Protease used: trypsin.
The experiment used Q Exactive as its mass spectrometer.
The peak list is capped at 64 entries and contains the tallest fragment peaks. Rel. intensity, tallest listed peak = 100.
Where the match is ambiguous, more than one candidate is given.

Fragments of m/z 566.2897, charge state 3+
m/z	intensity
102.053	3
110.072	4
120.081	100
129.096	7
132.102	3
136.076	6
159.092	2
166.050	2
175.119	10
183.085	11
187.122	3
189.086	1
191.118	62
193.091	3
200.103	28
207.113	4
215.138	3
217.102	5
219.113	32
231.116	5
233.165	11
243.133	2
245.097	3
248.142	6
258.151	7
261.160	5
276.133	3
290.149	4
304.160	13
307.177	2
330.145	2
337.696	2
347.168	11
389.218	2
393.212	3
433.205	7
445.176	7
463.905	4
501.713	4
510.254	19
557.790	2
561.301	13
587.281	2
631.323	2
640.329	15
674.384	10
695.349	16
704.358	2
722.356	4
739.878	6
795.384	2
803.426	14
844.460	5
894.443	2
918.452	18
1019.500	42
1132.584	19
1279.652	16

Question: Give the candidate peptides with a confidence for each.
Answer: AFAQFLTDEIKEER (confidence 99%)

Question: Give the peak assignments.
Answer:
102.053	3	unassigned
110.072	4	unassigned
120.081	100	immonium F
129.096	7	unassigned
132.102	3	unassigned
136.076	6	unassigned
159.092	2	unassigned
166.050	2	unassigned
175.119	10	y_1
183.085	11	unassigned
187.122	3	unassigned
189.086	1	unassigned
191.118	62	a_2
193.091	3	unassigned
200.103	28	int. AQ
207.113	4	unassigned
215.138	3	int. LT
217.102	5	unassigned
219.113	32	b_2
231.116	5	unassigned
233.165	11	int. FL-CO
243.133	2	int. EI
245.097	3	unassigned
248.142	6	int. QF-CO
258.151	7	unassigned
261.160	5	int. FL
276.133	3	int. QF
290.149	4	b_3
304.160	13	y_2
307.177	2	unassigned
330.145	2	unassigned
337.696	2	y_5²⁺
347.168	11	int. FAQ
389.218	2	int. QFL
393.212	3	y_6-H2O²⁺
433.205	7	y_3
445.176	7	unassigned
463.905	4	unassigned
501.713	4	unassigned
510.254	19	y_8²⁺
557.790	2	y_9-H2O²⁺
561.301	13	y_4
587.281	2	unassigned
631.323	2	y_10-H2O²⁺
640.329	15	y_10²⁺
674.384	10	y_5
695.349	16	y_11-H2O²⁺
704.358	2	y_11²⁺
722.356	4	unassigned
739.878	6	y_12²⁺
795.384	2	unassigned
803.426	14	y_6
844.460	5	unassigned
894.443	2	b_8
918.452	18	y_7
1019.500	42	y_8
1132.584	19	y_9
1279.652	16	y_10

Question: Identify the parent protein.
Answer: Complement component 1 Q subcomponent-binding protein, mitochondrial (C1QBP, A0A8V1AMS0), residues 79 to 92 (shared; other genes: 1).

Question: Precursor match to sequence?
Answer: The calculated m/z equals 566.2895; accordingly, the error equals +0.3 ppm.

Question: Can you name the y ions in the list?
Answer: y1, y2, y3, y4, y5, y6, y7, y8, y9, y10, y11 and y12.

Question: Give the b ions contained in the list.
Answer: b2, b3 and b8.